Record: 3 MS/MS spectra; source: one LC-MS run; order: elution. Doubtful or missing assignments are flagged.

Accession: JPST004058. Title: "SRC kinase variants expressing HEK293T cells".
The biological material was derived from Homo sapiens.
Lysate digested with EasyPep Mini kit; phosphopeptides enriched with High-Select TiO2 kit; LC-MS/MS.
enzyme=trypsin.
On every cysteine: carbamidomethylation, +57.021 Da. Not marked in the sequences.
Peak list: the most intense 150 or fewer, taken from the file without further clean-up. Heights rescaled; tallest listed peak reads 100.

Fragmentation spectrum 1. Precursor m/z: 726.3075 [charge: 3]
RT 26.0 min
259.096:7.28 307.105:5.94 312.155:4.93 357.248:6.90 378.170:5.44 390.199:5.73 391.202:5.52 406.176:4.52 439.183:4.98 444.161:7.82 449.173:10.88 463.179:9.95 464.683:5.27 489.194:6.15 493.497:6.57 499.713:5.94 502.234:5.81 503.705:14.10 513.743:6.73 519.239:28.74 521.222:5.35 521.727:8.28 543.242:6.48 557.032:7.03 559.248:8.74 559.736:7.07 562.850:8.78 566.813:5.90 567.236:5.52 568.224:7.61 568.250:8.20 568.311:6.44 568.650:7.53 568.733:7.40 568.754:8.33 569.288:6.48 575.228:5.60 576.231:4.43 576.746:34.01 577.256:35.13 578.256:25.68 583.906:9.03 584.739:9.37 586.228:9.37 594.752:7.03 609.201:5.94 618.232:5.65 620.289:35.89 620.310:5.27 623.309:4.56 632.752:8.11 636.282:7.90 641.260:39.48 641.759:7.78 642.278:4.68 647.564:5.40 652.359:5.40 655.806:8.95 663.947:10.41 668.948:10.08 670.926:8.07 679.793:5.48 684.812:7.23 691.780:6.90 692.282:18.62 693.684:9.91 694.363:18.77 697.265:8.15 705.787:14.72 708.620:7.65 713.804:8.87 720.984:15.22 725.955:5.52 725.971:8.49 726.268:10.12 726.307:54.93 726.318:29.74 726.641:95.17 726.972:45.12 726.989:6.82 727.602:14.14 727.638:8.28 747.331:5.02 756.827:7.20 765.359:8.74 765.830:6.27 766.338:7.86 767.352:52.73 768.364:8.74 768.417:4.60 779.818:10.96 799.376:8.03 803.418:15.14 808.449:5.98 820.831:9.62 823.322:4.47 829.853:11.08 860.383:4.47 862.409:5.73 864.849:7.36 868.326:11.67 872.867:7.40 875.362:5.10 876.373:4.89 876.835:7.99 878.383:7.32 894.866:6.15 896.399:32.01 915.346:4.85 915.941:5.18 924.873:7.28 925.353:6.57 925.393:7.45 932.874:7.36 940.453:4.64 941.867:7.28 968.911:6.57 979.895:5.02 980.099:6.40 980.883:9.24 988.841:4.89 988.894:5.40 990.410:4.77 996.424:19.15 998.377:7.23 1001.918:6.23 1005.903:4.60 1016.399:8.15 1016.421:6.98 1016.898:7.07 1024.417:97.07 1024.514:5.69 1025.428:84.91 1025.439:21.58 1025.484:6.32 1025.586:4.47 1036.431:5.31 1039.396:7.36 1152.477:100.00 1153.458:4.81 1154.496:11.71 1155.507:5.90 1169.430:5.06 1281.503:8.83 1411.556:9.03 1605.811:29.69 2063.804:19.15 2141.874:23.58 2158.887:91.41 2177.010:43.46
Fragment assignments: 390.199 y3, 519.239 y4, 620.289 y5, 767.352 y6, 896.399 y7, 1025.439 y8, 577.256 y9++, 988.894 y16++, 2063.804 y17, 868.326 b7, 925.353 b8, 463.179 b8++, 1024.417 b9, 1152.477 b10, 576.746 b10++, 1281.503 b11, 641.260 b11++, 705.787 b12++, 829.853 b14++, 878.383 y7-H2O, 568.250 y9-H2O++, 864.849 y14-H2O++, 979.895 y16-H2O++, 312.155 b3-H2O, 503.705 b9-H2O++, 568.224 b10-NH3++, 632.752 b11-NH3++, 697.265 b12-NH3++, 820.831 b14-H2O++, 996.424 a9, 726.307 precursor+++, 641.759 b11++ iso1, 726.641 precursor+++ iso1, 726.972 precursor+++ iso2, 1025.428 b9 iso1
Best hit: LSETHGY(+79.97)GVQEEFTEENK (99%)
Bonds covered: 11 of 17

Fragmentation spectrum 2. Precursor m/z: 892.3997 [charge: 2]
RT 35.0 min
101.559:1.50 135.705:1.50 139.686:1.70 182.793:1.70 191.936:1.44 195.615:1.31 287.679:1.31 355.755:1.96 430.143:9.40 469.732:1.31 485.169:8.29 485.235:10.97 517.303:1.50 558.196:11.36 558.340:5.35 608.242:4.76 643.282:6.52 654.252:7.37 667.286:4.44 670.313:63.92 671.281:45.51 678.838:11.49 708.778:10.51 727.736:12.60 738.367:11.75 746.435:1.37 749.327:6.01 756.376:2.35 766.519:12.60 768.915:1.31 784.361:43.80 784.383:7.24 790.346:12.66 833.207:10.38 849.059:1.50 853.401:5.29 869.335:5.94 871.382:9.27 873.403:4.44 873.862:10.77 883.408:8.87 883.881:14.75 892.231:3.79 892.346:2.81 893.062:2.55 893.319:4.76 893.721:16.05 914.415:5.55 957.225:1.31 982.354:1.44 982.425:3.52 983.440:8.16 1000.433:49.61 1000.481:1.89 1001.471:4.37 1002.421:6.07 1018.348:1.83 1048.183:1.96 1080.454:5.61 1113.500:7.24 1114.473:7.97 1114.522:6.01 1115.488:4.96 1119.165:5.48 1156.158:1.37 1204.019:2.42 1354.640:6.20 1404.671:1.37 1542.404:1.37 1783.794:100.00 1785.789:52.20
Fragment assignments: 670.313 y6, 1113.500 y10, 1354.640 y12, 430.143 b3, 558.196 b4, 671.281 b5, 784.361 b6, 871.382 b7, 1000.433 b8, 1114.473 b9, 790.346 y13-H2O++, 654.252 b5-NH3, 853.401 b7-H2O, 982.425 b8-H2O, 643.282 a5, 883.408 precursor-H2O++, 883.881 precursor-NH3++
Best hit: SVY(+79.97)QLLSENPPDGER (95%)
Bonds covered: 7 of 14

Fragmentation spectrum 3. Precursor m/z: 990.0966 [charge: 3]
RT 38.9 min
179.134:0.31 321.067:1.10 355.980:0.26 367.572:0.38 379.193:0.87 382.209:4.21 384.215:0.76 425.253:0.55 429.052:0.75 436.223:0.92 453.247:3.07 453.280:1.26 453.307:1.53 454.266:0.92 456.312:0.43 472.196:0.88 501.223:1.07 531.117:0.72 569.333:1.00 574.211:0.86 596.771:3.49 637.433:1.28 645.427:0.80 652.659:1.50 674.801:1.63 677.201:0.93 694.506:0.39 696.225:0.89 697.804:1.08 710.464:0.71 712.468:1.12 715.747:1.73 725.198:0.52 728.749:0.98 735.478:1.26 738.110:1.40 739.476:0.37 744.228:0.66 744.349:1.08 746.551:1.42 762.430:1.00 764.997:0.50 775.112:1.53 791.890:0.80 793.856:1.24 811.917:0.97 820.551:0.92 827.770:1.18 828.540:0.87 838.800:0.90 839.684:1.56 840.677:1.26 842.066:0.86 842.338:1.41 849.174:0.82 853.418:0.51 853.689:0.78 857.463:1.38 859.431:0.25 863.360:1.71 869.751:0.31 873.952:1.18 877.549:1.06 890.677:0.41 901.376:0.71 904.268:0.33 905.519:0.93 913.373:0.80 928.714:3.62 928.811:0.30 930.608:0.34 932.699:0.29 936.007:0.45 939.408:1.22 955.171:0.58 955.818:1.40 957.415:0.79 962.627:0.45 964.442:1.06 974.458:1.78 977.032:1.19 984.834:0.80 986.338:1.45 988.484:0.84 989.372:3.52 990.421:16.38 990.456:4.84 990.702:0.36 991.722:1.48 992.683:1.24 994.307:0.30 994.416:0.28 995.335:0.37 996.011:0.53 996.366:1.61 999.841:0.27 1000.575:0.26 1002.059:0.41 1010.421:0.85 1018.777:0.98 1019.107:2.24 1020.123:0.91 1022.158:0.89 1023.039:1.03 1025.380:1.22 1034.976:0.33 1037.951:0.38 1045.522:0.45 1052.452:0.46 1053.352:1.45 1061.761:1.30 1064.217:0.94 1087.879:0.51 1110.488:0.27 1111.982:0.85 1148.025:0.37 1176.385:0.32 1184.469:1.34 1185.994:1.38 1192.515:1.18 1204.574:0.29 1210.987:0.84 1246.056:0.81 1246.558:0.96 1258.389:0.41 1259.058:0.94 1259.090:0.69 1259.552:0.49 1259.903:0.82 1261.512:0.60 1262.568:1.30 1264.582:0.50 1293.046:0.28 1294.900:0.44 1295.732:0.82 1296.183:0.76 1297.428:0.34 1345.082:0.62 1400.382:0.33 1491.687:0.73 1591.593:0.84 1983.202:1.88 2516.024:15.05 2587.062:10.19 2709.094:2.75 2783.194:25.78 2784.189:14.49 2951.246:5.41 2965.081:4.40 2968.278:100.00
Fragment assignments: 1110.488 y9, 2516.024 y20, 2587.062 y21, 2783.194 y23, 382.209 b4, 453.247 b5, 1184.469 b20++, 2709.094 b23, 454.266 y4-H2O, 436.223 b5-NH3, 425.253 a5, 2968.278 precursor, 2784.189 y23 iso1
Best hit: GQPVAPY(+79.97)NTTQFLMDDHDQEEPDLK (60%)